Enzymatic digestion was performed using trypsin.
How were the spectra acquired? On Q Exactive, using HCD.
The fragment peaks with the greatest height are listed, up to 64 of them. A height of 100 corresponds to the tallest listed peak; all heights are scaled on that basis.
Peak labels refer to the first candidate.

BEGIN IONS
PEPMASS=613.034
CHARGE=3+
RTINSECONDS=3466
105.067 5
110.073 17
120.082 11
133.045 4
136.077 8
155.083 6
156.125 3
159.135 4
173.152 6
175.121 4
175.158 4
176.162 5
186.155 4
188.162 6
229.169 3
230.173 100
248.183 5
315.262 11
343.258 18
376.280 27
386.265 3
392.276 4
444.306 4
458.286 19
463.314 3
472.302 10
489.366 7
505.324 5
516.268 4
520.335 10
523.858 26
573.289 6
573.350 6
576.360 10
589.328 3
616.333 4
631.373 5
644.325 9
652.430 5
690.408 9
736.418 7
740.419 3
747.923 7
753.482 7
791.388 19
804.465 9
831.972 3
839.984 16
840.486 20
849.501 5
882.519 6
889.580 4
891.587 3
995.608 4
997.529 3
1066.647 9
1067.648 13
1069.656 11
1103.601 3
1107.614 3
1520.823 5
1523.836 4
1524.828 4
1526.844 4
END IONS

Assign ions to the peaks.
- 230.173: cleaved tag
- 376.280: y1
- 523.858: y5++
- 458.286: b2
- 791.388: b5
- 343.258: b1
- 315.262: a1
- 576.360: y3
- 690.408: y8++
- 747.923: y9++
- 505.324: y2
- 631.373: b7++
- 589.328: b3

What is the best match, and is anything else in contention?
{"(+229.16)-LDMSDLK(+229.16)AEK(+229.16)": 0.99}

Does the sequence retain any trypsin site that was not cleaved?
Missed cleavage count: 1; located after K7.

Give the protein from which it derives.
Stearoyl-CoA desaturase 2 (Scd2, P13011, Mus musculus), residues 199 to 208 (not unique: other genes encoding it, 3).